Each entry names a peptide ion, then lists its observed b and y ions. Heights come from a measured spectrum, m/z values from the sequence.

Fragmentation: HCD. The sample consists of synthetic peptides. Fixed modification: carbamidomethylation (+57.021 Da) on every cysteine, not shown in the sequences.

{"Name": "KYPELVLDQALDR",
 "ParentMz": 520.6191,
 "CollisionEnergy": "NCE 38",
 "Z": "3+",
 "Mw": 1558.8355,
 "mz_values": [175.119,202.119,290.146,292.166,301.666,316.176,389.218,403.230,474.267,518.261,521.798,586.320,602.326,631.345,717.353,730.413,830.437,843.497,929.505,958.524,1042.589],
 "intensity_values": [0.888,0.023,0.270,0.083,0.013,0.009,0.028,0.601,0.900,0.247,0.015,0.105,0.841,0.575,1.000,0.418,0.527,0.053,0.043,0.027,0.024],
 "ann": ["y1","y3++","y2","b2","y5++","b5++","b3","y3","y4","b4","y9++","y10++","y5","b5","y6","b6","y7","b7","y8","b8","y9"]}

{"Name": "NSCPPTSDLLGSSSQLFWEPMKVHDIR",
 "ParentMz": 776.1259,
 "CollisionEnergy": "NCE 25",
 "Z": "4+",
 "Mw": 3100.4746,
 "mz_values": [175.119,202.082,288.203,362.113,403.230,459.166,498.276,595.975,639.357,653.996,655.837,673.004,710.698,729.372,785.914,849.428,849.943,859.325,881.779,893.459,900.425,914.130,936.975,967.474,972.409,980.491,995.545,1009.002,1065.544,1085.493,1142.515],
 "intensity_values": [0.095,0.121,0.477,0.557,0.028,0.028,0.055,0.028,0.044,0.040,0.129,0.074,0.089,0.268,0.206,0.061,0.134,0.319,0.097,0.252,0.037,0.897,0.177,0.103,0.345,0.246,0.106,1.000,0.269,0.059,0.040],
 "ann": ["y1","b2","y2","b3","y3","b4","y8++","y14+++","y5","y16+++","y10++","y17+++","y18+++","y11++","y12++","y22+++","y13++","b8","y23+++","y14++","b24+++","y24+++","y15++","y25+++","b9","y16++","y8","y17++","y18++","b10","b11"]}

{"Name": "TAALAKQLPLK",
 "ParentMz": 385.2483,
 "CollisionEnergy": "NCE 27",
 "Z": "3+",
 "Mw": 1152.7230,
 "mz_values": [147.113,173.092,244.129,260.197,357.250,399.266,455.808,491.326,526.845,598.392,726.487,797.524],
 "intensity_values": [0.487,0.437,0.109,0.087,0.324,0.193,0.242,1.000,0.519,0.225,0.190,0.279],
 "ann": ["y1","b2","b3","y2","y3","y7++","y8++","y9++","y10++","y5","y6","y7"]}

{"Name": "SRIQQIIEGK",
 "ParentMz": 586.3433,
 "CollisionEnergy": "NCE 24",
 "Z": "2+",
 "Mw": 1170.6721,
 "mz_values": [147.113,204.134,244.140,307.174,333.177,363.716,420.259,446.261,485.283,559.345,613.342,687.404,726.426,839.510,968.552,1025.574],
 "intensity_values": [0.150,0.911,0.046,0.042,0.386,0.107,0.031,0.204,0.069,0.057,0.184,0.058,0.434,0.650,1.000,0.240],
 "ann": ["y1","y2","b2","b5++","y3","b6++","b7++","y4","b4","y5","b5","y6","b6","b7","b8","b9"]}

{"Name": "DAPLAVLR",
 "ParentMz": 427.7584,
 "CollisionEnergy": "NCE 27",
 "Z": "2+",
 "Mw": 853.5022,
 "mz_values": [175.119,187.071,284.124,286.200,288.203,334.726,370.245,387.271,397.208,458.309,468.245,567.314,571.393,668.445],
 "intensity_values": [0.021,0.059,0.028,0.004,0.021,1.000,0.007,0.058,0.008,0.362,0.005,0.001,0.174,0.190],
 "ann": ["y1","b2","b3","y5++","y2","y6++","y7++","y3","b4","y4","b5","b6","y5","y6"]}

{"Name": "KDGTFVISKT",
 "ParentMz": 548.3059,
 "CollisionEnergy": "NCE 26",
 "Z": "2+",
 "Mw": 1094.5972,
 "mz_values": [120.066,244.129,248.160,301.151,335.193,381.213,402.198,424.729,448.277,488.777,547.345,549.267,648.335,694.413,761.419,795.461,848.451,852.483,967.509,976.546],
 "intensity_values": [0.169,0.170,0.326,0.031,0.429,0.016,0.043,0.037,0.227,0.191,0.075,0.113,0.506,0.101,1.000,0.014,0.800,0.260,0.488,0.165],
 "ann": ["y1","b2","y2","b3","y3","b7++","b4","b8++","y4","b9++","y5","b5","b6","y6","b7","y7","b8","y8","y9","b9"]}

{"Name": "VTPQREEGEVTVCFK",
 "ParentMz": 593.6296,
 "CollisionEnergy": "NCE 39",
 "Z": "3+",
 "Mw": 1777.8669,
 "mz_values": [147.113,201.123,294.181,449.225,454.212,513.746,553.280,654.328,741.356,753.396,789.883,897.442,1026.485,1125.553],
 "intensity_values": [0.491,0.567,0.633,0.073,1.000,0.132,0.267,0.392,0.076,0.061,0.284,0.128,0.293,0.182],
 "ann": ["y1","b2","y2","b8++","y3","b9++","y4","y5","y12++","y6","y13++","b8","b9","b10"]}

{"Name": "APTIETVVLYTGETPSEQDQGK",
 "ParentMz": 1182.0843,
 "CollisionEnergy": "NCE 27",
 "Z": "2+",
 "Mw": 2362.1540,
 "mz_values": [147.113,169.097,204.134,270.145,332.193,383.229,447.220,512.271,575.278,613.319,704.321,712.388,791.353,811.456,888.406,924.540,989.453,1087.603,1118.496,1146.566,1175.517,1188.651,1245.672,1276.565,1374.715,1439.629,1475.763,1552.713,1651.781,1750.849,1788.890,1851.897,1980.940],
 "intensity_values": [0.017,0.021,0.081,0.081,0.107,0.098,0.103,0.203,0.141,0.167,0.061,0.457,0.034,0.506,0.907,0.389,0.418,0.208,0.145,0.020,0.808,0.112,0.026,0.876,0.086,1.000,0.090,0.707,0.556,0.113,0.015,0.086,0.046],
 "ann": ["y1","b2","y2","b3","y3","b4","y4","b5","y5","b6","y6","b7","y7","b8","y8","b9","y9","b10","y10","y21++","y11","b11","b12","y12","b13","y13","b14","y14","y15","y16","b17","y17","y18"]}